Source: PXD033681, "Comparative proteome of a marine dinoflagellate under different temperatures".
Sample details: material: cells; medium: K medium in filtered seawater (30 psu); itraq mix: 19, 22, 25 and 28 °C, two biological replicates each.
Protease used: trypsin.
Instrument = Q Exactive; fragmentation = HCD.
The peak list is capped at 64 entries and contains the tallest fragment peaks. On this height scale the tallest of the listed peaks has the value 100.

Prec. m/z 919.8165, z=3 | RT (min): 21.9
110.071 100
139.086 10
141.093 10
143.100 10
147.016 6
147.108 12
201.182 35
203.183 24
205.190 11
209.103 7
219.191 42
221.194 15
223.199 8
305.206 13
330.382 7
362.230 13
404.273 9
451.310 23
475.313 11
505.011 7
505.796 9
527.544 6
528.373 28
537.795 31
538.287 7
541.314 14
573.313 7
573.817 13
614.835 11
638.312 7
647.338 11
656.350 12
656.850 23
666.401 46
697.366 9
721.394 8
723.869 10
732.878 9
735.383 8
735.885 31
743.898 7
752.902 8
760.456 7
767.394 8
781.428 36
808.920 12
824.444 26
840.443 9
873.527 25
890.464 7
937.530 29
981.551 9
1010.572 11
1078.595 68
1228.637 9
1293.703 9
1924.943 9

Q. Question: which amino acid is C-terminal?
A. K (lysine).

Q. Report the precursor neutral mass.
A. 2756.428 Da, calculated as (m/z − 1.00728) × 3.

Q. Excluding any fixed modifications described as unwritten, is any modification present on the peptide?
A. Yes, as follows: an iTRAQ 8-plex tag on the N-terminus, oxidation on M3, oxidation on M9 and an iTRAQ 8-plex tag on K21.

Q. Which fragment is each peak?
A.
y(1)	451.310
y(4)	666.401
y(5)	781.428
y(7)	981.551
y(8)	1078.595
y(10)	1293.703
y(10)++	647.338
b(1)	362.230
b(2)	475.313
b(5)	824.444
b(6)	937.530
b(7)++	537.795
b(8)++	573.313
b(10)++	697.366
b(11)++	732.878
b(6)-CH4SO	873.527
b(11)-H2O++	723.869
b(12)-H2O++	767.394
int. HA	209.103
imm. H	110.071

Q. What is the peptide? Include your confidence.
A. [iTRAQ8plex]-GLM[Oxidation]TTIHAM[Oxidation]TASQPTVDGASK[iTRAQ8plex] (confidence 0.99)

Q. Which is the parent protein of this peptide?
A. Glyceraldehyde-3-phosphate dehydrogenase (GAPDH, T2B2L6), residues 153 to 173 (shared; other genes: 8).

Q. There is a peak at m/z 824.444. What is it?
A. For m/z 824.444, the assignment is b(5): the first 5 residues (GLMTT), charge 1+.

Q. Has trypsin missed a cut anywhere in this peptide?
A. Count: 0.